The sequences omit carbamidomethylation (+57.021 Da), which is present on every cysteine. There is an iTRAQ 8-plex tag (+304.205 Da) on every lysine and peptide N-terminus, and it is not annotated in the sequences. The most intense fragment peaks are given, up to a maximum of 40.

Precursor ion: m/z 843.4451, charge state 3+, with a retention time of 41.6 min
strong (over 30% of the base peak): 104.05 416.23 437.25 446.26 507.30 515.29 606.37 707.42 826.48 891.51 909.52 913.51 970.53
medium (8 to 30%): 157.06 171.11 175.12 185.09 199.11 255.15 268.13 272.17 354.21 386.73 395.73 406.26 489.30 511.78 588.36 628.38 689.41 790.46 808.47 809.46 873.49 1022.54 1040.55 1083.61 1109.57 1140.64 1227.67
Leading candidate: TTVTTTMSSSSGLGSPTIVGSPR
ID confidence: almost certain, 99%
Modifications: only the fixed ones
Share of listed intensity explained: 80%
Residues whose order the peaks leave open: P16-T17, G20-S21
Fragment matches: 175.12 -> y1, 272.17 -> y2, 416.23 -> y4, 515.29 -> y5, 628.38 -> y6, 826.48 -> y8, 913.51 -> y9, 970.53 -> y10, 1083.61 -> y11, 1140.64 -> y12, 1227.67 -> y13, 406.26 -> b1, 507.30 -> b2, 606.37 -> b3, 707.42 -> b4, 808.47 -> b5, 909.52 -> b6, 1040.55 -> b7, 255.15 -> y2-NH3, 809.46 -> y8-NH3, 489.30 -> b2-H2O, 588.36 -> b3-H2O, 689.41 -> b4-H2O, 790.46 -> b5-H2O, 891.51 -> b6-H2O, 1022.54 -> b7-H2O, 1109.57 -> b8-H2O, 171.11 -> int. GL, 185.09 -> int. SP, 199.11 -> int. PT, 104.05 -> imm. M

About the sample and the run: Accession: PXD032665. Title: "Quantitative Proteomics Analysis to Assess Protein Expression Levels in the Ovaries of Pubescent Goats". Organism: Capra hircus. Experimental condition: strain: Anhui white goat; material: ovary; itraq mix: prepubertal and pubertal ovaries. The protease used was trypsin. For these measurements the instrument was Q Exactive HF.